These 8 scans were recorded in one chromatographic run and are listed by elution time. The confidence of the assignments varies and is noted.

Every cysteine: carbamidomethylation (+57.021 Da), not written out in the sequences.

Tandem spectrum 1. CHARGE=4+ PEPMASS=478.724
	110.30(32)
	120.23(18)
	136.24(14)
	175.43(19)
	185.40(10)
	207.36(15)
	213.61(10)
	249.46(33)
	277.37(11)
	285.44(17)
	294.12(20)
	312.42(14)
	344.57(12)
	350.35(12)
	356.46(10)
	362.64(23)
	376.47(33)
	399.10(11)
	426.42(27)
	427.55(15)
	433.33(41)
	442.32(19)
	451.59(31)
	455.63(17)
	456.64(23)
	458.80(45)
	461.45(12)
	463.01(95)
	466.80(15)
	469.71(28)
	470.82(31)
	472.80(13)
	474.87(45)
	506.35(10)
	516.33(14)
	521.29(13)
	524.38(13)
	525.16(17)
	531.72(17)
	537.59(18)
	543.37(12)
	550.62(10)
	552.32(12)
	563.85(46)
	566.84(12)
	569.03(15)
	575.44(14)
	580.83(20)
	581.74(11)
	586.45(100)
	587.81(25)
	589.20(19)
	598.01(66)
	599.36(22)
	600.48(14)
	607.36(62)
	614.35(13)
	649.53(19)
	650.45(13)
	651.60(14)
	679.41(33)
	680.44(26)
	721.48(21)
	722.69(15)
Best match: M[Oxidation]HESLHLFNSICNHR with an M+1 precursor
Probability: 0.85
Explained peaks: 426.42 y(3) | 586.45 y(4) | 524.38 y(8) 2+ | 580.83 y(9) 2+ | 649.53 y(10) 2+ | 614.35 b(5) | 506.35 b(8) 2+ | 598.01 b(10)-H2O 2+ | 110.30 imm(H)

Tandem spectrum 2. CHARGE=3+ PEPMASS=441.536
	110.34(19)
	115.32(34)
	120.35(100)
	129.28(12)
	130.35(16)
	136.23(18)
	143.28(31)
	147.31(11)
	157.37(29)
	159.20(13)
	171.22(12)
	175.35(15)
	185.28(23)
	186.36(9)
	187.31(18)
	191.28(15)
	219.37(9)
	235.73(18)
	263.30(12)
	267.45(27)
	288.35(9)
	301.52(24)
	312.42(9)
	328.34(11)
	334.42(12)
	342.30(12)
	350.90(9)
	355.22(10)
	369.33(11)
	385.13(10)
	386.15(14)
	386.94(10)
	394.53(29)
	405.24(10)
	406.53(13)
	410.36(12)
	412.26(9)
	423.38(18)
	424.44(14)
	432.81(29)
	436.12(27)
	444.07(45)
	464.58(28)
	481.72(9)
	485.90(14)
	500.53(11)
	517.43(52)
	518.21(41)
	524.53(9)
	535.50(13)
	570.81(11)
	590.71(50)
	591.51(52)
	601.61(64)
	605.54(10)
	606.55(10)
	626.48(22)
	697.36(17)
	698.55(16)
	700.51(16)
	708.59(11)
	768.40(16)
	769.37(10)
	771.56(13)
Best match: AAFFDAVHCER
Probability: 0.99
Explained peaks: 175.35 y(1) | 464.58 y(3) | 601.61 y(4) | 700.51 y(5) | 350.90 y(5) 2+ | 771.56 y(6) | 444.07 y(7) 2+ | 517.43 y(8) 2+ | 590.71 y(9) 2+ | 626.48 y(10) 2+ | 143.28 b(2) | 312.42 b(6) 2+ | 157.37 y(1)-H2O | 115.32 a(2) | 110.34 imm(H) | 120.35 imm(F)

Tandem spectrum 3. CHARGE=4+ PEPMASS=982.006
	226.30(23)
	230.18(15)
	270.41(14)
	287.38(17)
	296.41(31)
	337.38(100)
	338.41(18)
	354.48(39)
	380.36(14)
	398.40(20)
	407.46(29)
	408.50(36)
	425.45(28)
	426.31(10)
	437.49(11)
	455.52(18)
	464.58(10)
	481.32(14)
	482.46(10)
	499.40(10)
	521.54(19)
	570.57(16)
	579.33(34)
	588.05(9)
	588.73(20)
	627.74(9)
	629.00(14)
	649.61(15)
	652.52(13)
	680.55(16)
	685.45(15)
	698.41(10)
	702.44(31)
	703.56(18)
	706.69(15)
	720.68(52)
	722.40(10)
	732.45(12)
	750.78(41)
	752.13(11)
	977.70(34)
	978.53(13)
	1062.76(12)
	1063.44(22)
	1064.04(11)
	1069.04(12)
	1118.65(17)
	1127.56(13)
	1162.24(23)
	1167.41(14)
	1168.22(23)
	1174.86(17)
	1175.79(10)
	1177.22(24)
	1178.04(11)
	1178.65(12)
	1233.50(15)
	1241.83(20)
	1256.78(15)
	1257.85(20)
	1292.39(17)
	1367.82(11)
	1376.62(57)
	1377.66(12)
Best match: QPQAPPTPQQTPATQ[Deamidated]TQGLPTQAQATPQHQQQHLLK
Probability: 0.25
Alternatives: QPQAPPTPQQTPATQTQ[Deamidated]GLPTQAQATPQHQQQHLLK, probability 0.15; QPQAPPTPQQTPATQTQGLPTQAQATPQHQQQHLLK with an M+1 precursor, probability 0.15; QPQAPPTPQQTPATQTQGLPTQAQ[Deamidated]ATPQHQQQHLLK, probability 0.05
Explained peaks (best match): 1256.78 y(10) | 1062.76 y(19) 2+ | 1177.22 y(21) 2+ | 1241.83 y(22) 2+ | 1292.39 y(23) 2+ | 1376.62 y(25) 2+ | 226.30 b(2) | 354.48 b(3) | 425.45 b(4) | 720.68 b(7) | 1174.86 b(11) | 337.38 b(3)-NH3 | 407.46 b(4)-H2O | 408.50 b(4)-NH3 | 702.44 b(7)-H2O | 426.31 b(4) iso1 | 703.56 b(7)-H2O iso1 | 1175.79 b(11) iso1

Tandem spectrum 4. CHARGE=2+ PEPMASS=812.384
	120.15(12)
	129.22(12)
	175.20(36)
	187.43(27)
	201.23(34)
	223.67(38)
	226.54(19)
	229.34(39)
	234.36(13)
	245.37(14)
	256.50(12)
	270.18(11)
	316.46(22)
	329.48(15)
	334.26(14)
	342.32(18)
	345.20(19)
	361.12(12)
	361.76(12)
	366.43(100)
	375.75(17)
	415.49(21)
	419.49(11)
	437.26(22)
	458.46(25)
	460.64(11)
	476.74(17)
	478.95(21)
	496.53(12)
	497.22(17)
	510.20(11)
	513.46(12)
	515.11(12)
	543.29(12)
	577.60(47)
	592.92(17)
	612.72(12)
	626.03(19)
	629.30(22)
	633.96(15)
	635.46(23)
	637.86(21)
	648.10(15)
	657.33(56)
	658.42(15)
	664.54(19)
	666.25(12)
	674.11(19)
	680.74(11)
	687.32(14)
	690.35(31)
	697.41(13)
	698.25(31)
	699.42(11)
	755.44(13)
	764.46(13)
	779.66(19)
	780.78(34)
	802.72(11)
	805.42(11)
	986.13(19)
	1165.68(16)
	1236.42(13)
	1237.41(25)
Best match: IDSAAMNDDITTSLR with an M+1 precursor
Probability: 0.75
Alternatives: IDSAAMN[Deamidated]DDITTSLR, probability 0.10
A deamidated peptide is hard to tell from a heavier isotope of the unmodified one.
Explained peaks (best match): 175.20 y(1) | 577.60 y(5) | 690.35 y(6) | 805.42 y(7) | 1165.68 y(10) | 698.25 y(13) 2+ | 229.34 b(2) | 316.46 b(3) | 458.46 b(5) | 201.23 a(2)

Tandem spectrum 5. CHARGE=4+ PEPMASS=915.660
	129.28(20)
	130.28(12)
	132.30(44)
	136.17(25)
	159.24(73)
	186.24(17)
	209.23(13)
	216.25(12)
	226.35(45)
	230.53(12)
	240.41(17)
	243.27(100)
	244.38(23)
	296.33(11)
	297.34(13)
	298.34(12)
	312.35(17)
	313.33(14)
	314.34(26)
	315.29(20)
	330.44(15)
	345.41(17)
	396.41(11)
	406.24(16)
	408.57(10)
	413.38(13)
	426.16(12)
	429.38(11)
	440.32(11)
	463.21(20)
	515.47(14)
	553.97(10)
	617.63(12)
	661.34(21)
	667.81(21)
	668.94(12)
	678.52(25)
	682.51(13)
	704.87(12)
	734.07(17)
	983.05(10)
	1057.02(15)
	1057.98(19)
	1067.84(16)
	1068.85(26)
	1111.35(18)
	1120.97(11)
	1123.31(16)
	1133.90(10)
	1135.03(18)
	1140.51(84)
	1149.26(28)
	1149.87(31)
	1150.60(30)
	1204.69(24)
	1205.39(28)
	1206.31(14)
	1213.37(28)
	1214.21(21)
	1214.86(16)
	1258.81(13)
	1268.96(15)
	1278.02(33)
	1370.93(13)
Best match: NQSQGYNQWQQGQFWGQKPWSQHYHQ[Deamidated]GYY
Probability: 0.45
Alternatives: NQSQGYNQWQQGQFWGQKPWSQ[Deamidated]HYHQGYY, probability 0.20; NQSQGYNQWQQGQFWGQKPWSQHYHQGYY with an M+1 precursor, probability 0.15
Explained peaks (best match): 345.41 y(2) | 734.07 y(11) 2+ | 1057.02 y(16) 2+ | 1149.87 y(18) 2+ | 1278.02 y(20) 2+ | 1370.93 y(21) 2+ | 243.27 b(2) | 330.44 b(3) | 515.47 b(5) | 678.52 b(6) | 226.35 b(2)-NH3 | 440.32 b(4)-H2O | 661.34 b(6)-NH3 | 136.17 imm(Y) | 159.24 imm(W)

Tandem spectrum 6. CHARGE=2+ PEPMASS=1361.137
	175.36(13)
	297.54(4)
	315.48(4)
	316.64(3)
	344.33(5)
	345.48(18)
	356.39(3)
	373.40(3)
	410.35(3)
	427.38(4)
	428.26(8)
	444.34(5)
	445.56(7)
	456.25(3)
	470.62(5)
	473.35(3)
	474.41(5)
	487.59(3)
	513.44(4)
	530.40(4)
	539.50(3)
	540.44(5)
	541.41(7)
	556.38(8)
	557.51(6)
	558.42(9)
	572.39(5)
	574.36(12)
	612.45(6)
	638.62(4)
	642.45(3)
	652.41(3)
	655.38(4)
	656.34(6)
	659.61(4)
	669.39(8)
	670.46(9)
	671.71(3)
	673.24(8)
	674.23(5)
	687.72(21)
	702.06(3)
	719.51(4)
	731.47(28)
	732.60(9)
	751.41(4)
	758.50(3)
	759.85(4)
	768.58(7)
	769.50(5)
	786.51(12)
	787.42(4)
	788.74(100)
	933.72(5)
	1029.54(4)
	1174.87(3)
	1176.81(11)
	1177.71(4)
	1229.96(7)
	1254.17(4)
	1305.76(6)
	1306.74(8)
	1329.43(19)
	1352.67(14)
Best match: ITGTNAEVM[Oxidation]PAQWEFQIGPCEGIR with an M+1 precursor
Probability: 0.40
Alternatives: ITGTNAEVM[Oxidation]PAQ[Deamidated]WEFQIGPCEGIR, probability 0.40
A deamidated peptide is hard to tell from a heavier isotope of the unmodified one.
Explained peaks (best match): 175.36 y(1) | 345.48 y(3) | 474.41 y(4) | 731.47 y(6) | 788.74 y(7) | 1029.54 y(9) | 1176.81 y(10) | 1305.76 y(11) | 1174.87 y(20) 2+ | 373.40 b(4) | 487.59 b(5) | 558.42 b(6) | 687.72 b(7) | 786.51 b(8) | 933.72 b(9) | 1229.96 b(12) | 470.62 b(5)-NH3 | 540.44 b(6)-H2O | 541.41 b(6)-NH3 | 669.39 b(7)-H2O | 670.46 b(7)-NH3 | 768.58 b(8)-H2O | 530.40 a(6) | 659.61 a(7) | 758.50 a(8) | 732.60 y(6) iso1 | 787.42 b(8) iso1 | 1177.71 y(10) iso1

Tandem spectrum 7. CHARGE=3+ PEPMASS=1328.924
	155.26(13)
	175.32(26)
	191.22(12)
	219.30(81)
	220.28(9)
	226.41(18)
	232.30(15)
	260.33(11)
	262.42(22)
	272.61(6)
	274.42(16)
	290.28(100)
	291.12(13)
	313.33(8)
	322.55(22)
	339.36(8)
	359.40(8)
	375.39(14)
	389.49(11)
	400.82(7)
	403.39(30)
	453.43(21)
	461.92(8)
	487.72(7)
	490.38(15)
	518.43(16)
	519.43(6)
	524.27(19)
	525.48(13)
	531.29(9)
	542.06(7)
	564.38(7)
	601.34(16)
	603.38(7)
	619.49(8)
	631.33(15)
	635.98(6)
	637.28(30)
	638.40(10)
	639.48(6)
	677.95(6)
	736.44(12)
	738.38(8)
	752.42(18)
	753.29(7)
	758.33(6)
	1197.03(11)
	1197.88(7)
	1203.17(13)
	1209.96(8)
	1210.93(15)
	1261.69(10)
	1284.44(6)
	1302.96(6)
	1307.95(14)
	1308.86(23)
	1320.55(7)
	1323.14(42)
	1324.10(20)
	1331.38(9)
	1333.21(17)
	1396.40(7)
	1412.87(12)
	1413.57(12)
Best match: M[Oxidation]AAISESNINLCGSHCGVSIGEDGPSQMALEDLAMFR with an M+1 precursor
Probability: 0.35
Alternatives: M[Oxidation]AAISESNINLCGSHCGVSIGEDGPSQ[Deamidated]MALEDLAMFR, probability 0.30
A deamidated peptide is hard to tell from a heavier isotope of the unmodified one.
Explained peaks (best match): 175.32 y(1) | 453.43 y(3) | 752.42 y(6) | 1412.87 y(26) 2+ | 219.30 b(2) | 290.28 b(3) | 403.39 b(4) | 490.38 b(5) | 601.34 b(6)-H2O | 191.22 a(2) | 375.39 a(4) | 619.49 b(6) or y(5)-H2O | 753.29 y(6) iso1

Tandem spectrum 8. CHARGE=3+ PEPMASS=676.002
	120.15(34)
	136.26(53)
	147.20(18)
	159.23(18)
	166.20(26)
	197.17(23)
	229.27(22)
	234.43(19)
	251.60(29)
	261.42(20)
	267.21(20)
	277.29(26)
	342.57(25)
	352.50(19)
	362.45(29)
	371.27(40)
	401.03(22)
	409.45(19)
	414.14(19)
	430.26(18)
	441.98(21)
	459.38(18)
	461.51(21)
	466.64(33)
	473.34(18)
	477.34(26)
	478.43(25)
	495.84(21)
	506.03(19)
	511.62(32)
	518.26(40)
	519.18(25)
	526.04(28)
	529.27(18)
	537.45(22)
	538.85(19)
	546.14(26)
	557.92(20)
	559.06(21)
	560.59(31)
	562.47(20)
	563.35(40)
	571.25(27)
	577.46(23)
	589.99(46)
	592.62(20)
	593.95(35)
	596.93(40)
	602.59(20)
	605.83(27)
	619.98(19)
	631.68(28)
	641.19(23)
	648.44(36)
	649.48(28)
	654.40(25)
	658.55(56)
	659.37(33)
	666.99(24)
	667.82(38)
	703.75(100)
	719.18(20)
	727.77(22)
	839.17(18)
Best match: NM[Oxidation]AEQIIQEIYSQVQSK with an M+1 precursor
Probability: 0.75
Alternatives: NM[Oxidation]AEQIIQ[Deamidated]EIYSQVQSK, probability 0.10
Explained peaks (best match): 147.20 y(1) | 234.43 y(2) | 362.45 y(3) | 461.51 y(4) | 537.45 b(9) 2+ | 593.95 b(10) 2+ | 136.26 imm(Y)

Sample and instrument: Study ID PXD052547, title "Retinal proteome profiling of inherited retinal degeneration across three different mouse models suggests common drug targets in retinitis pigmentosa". Sample from Mus musculus. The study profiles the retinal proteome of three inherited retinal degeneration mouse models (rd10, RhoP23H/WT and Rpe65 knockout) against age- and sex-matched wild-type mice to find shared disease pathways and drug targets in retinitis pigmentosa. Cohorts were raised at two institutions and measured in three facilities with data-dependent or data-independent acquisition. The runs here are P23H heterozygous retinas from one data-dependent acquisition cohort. The proteins were cleaved with trypsin. Spectra were acquired by HCD fragmentation; the instrument was Orbitrap Fusion Lumos. Low-resolution MS/MS; allow 0.5 m/z on fragment masses.